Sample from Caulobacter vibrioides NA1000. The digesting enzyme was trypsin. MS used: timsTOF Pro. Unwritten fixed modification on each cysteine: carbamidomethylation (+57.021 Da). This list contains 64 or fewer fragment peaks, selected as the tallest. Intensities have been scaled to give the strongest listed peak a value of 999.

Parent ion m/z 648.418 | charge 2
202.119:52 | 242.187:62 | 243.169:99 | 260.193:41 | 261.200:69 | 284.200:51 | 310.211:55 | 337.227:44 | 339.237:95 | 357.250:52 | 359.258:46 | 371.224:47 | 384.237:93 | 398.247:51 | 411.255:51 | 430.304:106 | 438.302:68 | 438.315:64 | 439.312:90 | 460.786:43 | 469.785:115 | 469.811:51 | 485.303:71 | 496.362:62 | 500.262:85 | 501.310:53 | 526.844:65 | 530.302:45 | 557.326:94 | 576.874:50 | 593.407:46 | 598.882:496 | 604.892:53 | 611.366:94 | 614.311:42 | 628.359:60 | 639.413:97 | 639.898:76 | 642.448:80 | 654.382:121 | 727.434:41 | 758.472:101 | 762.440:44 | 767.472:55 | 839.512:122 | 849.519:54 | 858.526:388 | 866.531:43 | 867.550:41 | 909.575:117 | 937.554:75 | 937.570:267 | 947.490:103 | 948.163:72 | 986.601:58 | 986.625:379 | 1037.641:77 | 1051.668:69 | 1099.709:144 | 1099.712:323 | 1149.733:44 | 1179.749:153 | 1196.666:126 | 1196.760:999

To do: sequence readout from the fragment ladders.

At charge 2+, a precursor m/z of 648.418 gives a neutral mass of 1294.821 Da.

The y series goes from the C-terminus, and its starting value is water plus a proton (19.018):
y2 260.193: +241.175 = a gap that may be K + L/I (this step gives no order)
y3 359.258: +99.065 = V
y4 430.304: +71.046 = A
y6 642.448: +212.144 = a gap that may be L/I + V (this step gives no order)
y8 858.526: +216.078 = a gap that may be D + T, or E + S (this step gives no order)
y9 986.625: +128.099 = K
y10 1099.709: +113.084 = L/I
y11 1196.760: +97.051 = P
MH+ minus the last y ion: 99.07 = V

From a start of one proton (1.007), the b ions read from the N-terminal end:
b? 310.211: +309.204 = a gap of unknown composition
b? 438.302: +128.091 = K
b? 654.382: +216.080 = a gap that may be D + T, or E + S (this step gives no order)
b? 767.472: +113.090 = L/I
b? 866.531: +99.059 = V
b? 937.570: +71.039 = A
b? 1149.733: +212.163 = a gap that may be L/I + V (this step gives no order)
From the last b ion to the whole peptide (MH+ - H2O): 128.09 = K

From b 1149.733, y 260.193 and the neutral mass: 113.09 = L/I

Result: VPLK[216.080]LVAVLK, incomplete where a mass is shown. Any L could be I.

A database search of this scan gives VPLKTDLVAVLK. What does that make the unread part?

216.080 Da is TD, whose residues add up to 216.075.
The whole peptide comes to 1294.822 Da, against 1294.821 measured.

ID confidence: 99%
Ions assigned: {"242.187": "y2-H2O", "243.169": "y2-NH3", "260.193": "y2", "310.211": "b3", "339.237": "int(PLK)", "359.258": "y3", "384.237": "b7++", "430.304": "y4", "438.302": "b4", "485.303": "y9-NH3++", "598.882": "y11++", "639.413": "parent-H2O++", "639.898": "parent-NH3++", "642.448": "y6", "654.382": "b6", "767.472": "b7", "849.519": "b8-NH3", "858.526": "y8", "866.531": "b8", "909.575": "a9", "937.570": "b9", "986.625": "y9", "1099.709": "y10", "1149.733": "b11", "1179.749": "y11-NH3", "1196.760": "y11"}